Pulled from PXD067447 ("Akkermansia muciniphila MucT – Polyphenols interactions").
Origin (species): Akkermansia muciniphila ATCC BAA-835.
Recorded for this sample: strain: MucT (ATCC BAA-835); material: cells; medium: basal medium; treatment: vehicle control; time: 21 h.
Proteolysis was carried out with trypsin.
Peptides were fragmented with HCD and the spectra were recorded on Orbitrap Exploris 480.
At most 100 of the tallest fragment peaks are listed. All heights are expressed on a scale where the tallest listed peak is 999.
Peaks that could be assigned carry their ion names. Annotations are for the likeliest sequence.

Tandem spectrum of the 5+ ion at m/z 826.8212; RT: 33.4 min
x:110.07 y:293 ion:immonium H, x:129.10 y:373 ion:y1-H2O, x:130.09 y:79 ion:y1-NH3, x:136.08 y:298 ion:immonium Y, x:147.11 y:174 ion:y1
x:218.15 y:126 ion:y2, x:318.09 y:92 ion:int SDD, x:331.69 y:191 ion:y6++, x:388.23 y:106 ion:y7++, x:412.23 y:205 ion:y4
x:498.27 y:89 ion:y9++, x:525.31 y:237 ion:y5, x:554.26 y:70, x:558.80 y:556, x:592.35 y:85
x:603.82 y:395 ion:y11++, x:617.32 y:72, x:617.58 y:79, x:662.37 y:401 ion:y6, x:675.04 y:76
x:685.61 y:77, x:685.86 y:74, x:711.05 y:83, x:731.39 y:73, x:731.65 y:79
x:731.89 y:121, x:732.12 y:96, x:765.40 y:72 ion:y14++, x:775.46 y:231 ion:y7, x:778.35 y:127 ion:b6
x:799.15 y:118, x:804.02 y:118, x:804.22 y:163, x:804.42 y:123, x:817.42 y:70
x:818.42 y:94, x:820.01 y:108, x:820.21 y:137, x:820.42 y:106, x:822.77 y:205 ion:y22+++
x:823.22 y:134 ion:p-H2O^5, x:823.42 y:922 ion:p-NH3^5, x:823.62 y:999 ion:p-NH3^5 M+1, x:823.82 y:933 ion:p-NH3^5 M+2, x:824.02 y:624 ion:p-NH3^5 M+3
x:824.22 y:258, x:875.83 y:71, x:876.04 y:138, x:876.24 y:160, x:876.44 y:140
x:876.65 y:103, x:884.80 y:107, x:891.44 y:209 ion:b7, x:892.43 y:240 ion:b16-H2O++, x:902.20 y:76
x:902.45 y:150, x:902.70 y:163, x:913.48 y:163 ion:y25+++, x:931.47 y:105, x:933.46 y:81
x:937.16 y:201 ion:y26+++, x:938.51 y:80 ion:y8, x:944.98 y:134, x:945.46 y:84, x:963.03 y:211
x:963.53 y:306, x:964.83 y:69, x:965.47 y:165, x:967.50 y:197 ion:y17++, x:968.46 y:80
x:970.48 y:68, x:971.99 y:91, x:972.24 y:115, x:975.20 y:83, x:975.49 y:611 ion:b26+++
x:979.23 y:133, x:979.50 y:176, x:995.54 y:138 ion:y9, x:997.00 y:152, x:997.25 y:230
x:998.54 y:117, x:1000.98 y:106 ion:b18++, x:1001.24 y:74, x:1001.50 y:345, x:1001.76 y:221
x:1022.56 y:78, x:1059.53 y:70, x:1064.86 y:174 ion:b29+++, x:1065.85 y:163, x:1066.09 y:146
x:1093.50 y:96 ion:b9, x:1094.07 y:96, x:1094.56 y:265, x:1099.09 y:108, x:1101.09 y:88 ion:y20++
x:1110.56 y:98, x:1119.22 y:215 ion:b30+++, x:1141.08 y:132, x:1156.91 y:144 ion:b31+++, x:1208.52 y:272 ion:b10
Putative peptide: DFIRDMISDDLASGKHQAPVTRFPPEPNGYLHIGHAK (high, 99%)
Modified residues: none
Monoisotopic mass: 4129.0592 Da
Error: +2.5 ppm
Cleavages seen: 20 of 36
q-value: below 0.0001
Protein match: Glutamine--tRNA ligase (glnS, B2UNE7)
Organism: Akkermansia muciniphila